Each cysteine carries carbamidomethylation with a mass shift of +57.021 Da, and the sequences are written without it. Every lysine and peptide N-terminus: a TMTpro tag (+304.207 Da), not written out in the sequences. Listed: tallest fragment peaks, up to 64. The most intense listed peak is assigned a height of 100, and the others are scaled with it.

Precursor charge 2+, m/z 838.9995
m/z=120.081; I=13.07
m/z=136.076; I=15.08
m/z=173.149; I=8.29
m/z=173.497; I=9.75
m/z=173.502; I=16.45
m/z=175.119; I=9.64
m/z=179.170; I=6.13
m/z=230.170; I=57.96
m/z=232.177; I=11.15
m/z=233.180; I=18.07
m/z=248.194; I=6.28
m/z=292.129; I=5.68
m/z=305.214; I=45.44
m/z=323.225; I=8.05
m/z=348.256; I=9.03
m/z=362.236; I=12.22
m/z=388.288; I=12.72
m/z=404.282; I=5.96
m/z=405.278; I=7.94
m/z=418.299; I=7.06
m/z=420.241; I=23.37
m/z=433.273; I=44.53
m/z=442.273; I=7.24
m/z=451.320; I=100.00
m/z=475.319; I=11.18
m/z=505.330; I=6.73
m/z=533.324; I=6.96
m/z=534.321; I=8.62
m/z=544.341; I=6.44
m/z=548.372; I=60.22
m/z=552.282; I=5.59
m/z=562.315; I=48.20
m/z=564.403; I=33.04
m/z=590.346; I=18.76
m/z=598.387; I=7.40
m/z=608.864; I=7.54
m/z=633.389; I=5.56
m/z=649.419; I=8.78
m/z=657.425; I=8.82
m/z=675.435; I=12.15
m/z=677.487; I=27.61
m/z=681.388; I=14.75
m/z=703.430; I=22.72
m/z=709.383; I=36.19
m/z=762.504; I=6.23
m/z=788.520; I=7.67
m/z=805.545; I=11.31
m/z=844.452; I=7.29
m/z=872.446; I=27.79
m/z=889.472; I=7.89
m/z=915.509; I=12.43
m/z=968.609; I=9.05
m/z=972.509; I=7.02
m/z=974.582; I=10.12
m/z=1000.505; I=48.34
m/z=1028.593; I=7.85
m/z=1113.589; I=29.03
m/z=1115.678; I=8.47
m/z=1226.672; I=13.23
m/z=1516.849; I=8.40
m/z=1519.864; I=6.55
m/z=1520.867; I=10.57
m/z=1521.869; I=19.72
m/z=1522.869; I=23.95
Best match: QEFYQLLK - high
Molecular formula: C67[13C]14H127N13[15N]4O20; Calculated mass: 1675.9794 Da; Mass error: +3.0 ppm; Bonds covered: 7 of 7; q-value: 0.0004
Interpreted peaks: 120.081 Imm-F | 136.076 Imm-Y | 292.129 internal YQ | 305.214 intact tag | 405.278 a1+ | 433.273 b1+ | 451.320 y1+ | 534.321 a2+ | 552.282 internal FYQL | 562.315 b2+ | 564.403 y2+ | 677.487 y3+ | 681.388 a3+ | 709.383 b3+ | 788.520 y4-NH3+ | 805.545 y4+ | 844.452 a4+ | 872.446 b4+ | 968.609 y5+ | 972.509 a5+ | 1000.505 b5+ | 1113.589 b6+ | 1115.678 y6+ | 1226.672 b7+

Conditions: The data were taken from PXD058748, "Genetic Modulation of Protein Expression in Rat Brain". Source organism: Rattus norvegicus. Sample conditions: material: whole brain. Proteins were subjected to digestion with trypsin. The measurements used Orbitrap Fusion as the mass spectrometer and HCD for fragmentation.